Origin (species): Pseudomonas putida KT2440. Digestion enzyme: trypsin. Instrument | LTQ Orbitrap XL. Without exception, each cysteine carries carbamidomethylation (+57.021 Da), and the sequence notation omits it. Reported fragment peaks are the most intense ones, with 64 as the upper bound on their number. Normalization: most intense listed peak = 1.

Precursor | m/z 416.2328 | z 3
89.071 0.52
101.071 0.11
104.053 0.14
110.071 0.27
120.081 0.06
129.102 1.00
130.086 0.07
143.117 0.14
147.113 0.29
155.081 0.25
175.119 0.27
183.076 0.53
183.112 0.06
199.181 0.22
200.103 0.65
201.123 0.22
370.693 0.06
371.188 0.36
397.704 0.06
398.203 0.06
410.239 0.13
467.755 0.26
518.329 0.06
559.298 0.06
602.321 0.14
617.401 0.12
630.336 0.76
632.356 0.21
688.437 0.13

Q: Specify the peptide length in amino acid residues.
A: Residue count: 11.

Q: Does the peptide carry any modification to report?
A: The answer is no.

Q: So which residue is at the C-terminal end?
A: K, that is, lysine.

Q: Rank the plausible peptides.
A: QALDMAVDKKK
Estimated probability: 0.99

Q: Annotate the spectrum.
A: 147.11 y1+; 518.33 y4+; 617.40 y5+; 688.44 y6+; 410.24 y7++; 467.76 y8++; 200.10 b2+; 129.10 y1-H2O+; 130.09 y1-NH3+; 183.08 b2-NH3+; 101.07 a1+; 104.05 imm M